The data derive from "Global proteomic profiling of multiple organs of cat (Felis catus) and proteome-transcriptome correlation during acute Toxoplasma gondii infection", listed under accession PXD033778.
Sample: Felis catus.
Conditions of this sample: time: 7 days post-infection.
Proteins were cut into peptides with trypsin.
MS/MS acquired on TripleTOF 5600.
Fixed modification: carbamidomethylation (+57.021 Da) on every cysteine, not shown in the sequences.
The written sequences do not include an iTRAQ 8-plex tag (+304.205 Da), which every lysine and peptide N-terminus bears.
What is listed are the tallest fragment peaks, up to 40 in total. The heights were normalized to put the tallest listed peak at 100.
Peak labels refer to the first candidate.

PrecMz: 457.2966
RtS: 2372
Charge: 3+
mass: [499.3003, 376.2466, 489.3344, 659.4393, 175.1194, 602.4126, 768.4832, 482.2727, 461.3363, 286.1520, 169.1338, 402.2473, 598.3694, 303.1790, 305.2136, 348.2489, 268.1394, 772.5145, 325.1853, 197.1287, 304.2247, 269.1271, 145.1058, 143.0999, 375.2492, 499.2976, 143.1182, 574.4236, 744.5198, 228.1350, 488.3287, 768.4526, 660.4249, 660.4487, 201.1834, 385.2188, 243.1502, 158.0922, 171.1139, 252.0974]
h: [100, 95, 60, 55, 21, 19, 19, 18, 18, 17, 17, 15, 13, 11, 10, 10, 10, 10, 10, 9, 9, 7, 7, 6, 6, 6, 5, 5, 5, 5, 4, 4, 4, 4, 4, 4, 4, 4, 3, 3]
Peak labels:
* 175.1194 = y1
* 303.1790 = y2
* 402.2473 = y3
* 499.2976 = y4
* 598.3694 = y5
* 768.4832 = y7
* 376.2466 = b1
* 489.3344 = b2
* 602.4126 = b3
* 659.4393 = b4
* 772.5145 = b5
* 158.0922 = y1-17
* 286.1520 = y2-17
* 385.2188 = y3-17
* 482.2727 = y4-17
* 348.2489 = a1
* 461.3363 = a2
* 574.4236 = a3
* 143.1182 = int LG-28
* 169.1338 = int VP-28
* 171.1139 = int LG
* 197.1287 = int VP
* 228.1350 = int VQ
* 325.1853 = int PVQ
* 305.2136 = intact tag
* 660.4487 = b4 13C
Ranking:
  ALLGLVPVQR: 99%
Mods: only the fixed ones
Formula: C56[13C]7H112N17[15N]O15
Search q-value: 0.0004
Taxon: Felis catus